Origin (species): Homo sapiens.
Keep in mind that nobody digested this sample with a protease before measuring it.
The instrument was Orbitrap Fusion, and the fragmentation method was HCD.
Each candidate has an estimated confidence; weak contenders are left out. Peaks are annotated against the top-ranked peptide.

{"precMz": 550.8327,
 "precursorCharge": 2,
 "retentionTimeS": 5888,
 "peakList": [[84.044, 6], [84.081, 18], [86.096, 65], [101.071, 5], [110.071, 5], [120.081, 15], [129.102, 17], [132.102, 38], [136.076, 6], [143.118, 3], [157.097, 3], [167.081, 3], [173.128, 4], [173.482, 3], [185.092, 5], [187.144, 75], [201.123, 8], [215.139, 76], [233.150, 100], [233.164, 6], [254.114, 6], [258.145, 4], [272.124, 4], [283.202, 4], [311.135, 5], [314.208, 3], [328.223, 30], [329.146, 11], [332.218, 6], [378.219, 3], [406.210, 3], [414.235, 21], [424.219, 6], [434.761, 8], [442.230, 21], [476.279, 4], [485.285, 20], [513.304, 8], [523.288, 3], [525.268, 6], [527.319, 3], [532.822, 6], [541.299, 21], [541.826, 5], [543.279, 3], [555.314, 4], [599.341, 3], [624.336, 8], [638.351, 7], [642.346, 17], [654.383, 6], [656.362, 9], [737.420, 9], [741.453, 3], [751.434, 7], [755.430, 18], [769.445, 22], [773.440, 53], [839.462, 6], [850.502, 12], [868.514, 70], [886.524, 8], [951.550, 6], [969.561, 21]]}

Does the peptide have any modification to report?
No modifications to list.

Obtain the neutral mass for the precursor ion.
1099.651 Da; that is (m/z − 1.00728) times 2.

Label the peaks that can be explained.
132.102 is y1 +L, 233.150 is y2 +T, 332.218 is y3 +V, 773.440 is y8, 886.524 is y9 +L, 215.139 is b2 +TL, 328.223 is b3 +L, 599.341 is b6 +PSS, 656.362 is b7 +G, 769.445 is b8 +L, 868.514 is b9 +V, 969.561 is b10 +T, 314.208 is y3-H2O, 755.430 is y8-H2O, 638.351 is b7-H2O, 751.434 is b8-H2O, 850.502 is b9-H2O, 951.550 is b10-H2O, 187.144 is a2, 741.453 is a8, 541.826 is precursor-H2O++, 157.097 is internal-PS-CO, 167.081 is internal-PS-H2O, 173.128 is internal-VT-CO, 185.092 is internal-PS, 201.123 is internal-VT, 254.114 is internal-PSS-H2O, 258.145 is internal-SGL, 272.124 is internal-PSS, 329.146 is internal-PSSG, 442.230 is internal-PSSGL, 541.299 is internal-PSSGLV, 86.096 is imm. L/I

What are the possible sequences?
TLLPSSGLVTL
Assignment confidence: confident, 99%
Close rivals: none

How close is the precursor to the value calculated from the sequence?
Theoretical m/z 550.8317; mass error +1.8 ppm.

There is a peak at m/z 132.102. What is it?
The peak at m/z 132.102 belongs to y1, i.e. the last residue (L), charge 1+.

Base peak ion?
m/z 233.150 is labelled y2, which refers to the last 2 residues (TL), charge 1+.